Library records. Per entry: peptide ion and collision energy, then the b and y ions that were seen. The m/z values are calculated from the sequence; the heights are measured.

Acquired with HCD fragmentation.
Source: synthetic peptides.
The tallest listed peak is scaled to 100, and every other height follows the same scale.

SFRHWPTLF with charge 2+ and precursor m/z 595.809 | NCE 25
[166.086] 16 = y1, [279.170] 18 = y2, [357.677] 10 = b5 2+, [391.209] 7 = b3, [406.204] 16 = b6 2+,
[456.727] 85 = b7 2+, [477.271] 63 = y4, [513.269] 100 = b8 2+, [528.268] 28 = b4, [663.350] 19 = y5,
[714.347] 93 = b5, [800.409] 3 = y6, [912.448] 18 = b7, [956.510] 4 = y7, [1025.532] 11 = b8

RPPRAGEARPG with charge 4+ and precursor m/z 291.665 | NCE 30
[127.584] 6 = b2 2+, [173.092] 100 = y2, [254.161] 55 = b2, [289.680] 8 = b5 2+, [318.190] 62 = b6 2+,
[329.193] 51 = y3, [331.190] 35 = b9 3+, [382.712] 37 = b7 2+, [400.230] 41 = y4, [418.230] 26 = b8 2+,
[455.746] 33 = y9 2+, [657.331] 6 = y7

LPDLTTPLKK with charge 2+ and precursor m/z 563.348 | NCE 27
[147.113] 27 = y1, [211.144] 5 = b2, [275.208] 3 = y2, [326.171] 9 = b3, [439.255] 4 = b4,
[458.279] 4 = y8 2+, [485.345] 5 = y4, [506.806] 100 = y9 2+, [540.303] 2 = b5, [586.392] 5 = y5,
[641.350] 2 = b6, [687.440] 12 = y6, [738.403] 3 = b7, [800.524] 8 = y7, [851.487] 3 = b8,
[915.551] 19 = y8, [979.582] 10 = b9, [1012.604] 9 = y9